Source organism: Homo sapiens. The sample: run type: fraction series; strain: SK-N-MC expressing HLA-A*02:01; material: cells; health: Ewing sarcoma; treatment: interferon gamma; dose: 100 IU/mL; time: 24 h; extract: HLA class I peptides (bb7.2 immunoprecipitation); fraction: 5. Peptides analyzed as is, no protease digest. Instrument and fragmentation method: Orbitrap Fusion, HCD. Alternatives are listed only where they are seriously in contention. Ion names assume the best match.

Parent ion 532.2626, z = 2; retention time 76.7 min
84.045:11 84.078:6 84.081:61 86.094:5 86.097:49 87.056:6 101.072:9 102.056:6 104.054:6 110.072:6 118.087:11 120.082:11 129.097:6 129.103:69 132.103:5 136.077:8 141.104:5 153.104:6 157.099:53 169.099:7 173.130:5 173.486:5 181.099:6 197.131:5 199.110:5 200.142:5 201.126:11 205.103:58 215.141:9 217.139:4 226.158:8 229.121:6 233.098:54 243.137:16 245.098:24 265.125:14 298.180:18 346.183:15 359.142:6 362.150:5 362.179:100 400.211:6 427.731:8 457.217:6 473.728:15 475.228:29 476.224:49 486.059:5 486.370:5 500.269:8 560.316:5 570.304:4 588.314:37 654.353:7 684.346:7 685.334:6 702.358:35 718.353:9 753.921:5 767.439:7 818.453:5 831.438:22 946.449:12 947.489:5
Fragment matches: 118.087 [y1], 265.125 [y2], 362.179 [y3], 476.224 [y4], 718.353 [y6], 831.438 [y7], 233.098 [b2], 346.183 [b3], 475.228 [b4], 588.314 [b5], 702.358 [b6], 946.449 [b8], 201.126 [y2-CH4SO], 298.180 [y3-CH4SO], 654.353 [y6-CH4SO], 767.439 [y7-CH4SO], 457.217 [b4-H2O], 570.304 [b5-H2O], 684.346 [b6-H2O], 685.334 [b6-NH3], 205.103 [a2], 560.316 [a5], 500.269 [precursor-CH4SO++], 215.141 [int. IE-CO], 243.137 [int. IE], 245.098 [int. PM[Oxidation]], 359.142 [int. NPM[Oxidation]], 84.045 [immonium E-H2O], 86.097 [immonium L/I], 87.056 [immonium N], 102.056 [immonium E], 104.054 [immonium M]
Peptide matches:
* TMIEINPM[Oxidation]V: 99%
Modified residues: oxidation on M8 | Elemental formula: C45H78N10O15S2 | Theoretical neutral mass: 1062.5090 Da | Precursor error: +1.6 ppm | Intensity explained: 64% | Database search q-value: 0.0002 | From protein: Succinate--CoA ligase [ADP-forming] subunit beta, mitochondrial (SUCLA2, Q9P2R7) | Residues: 253-261 | Species: Homo sapiens | Precursor neutral mass: 1062.511 Da | Residues whose order the peaks leave open: T1-M2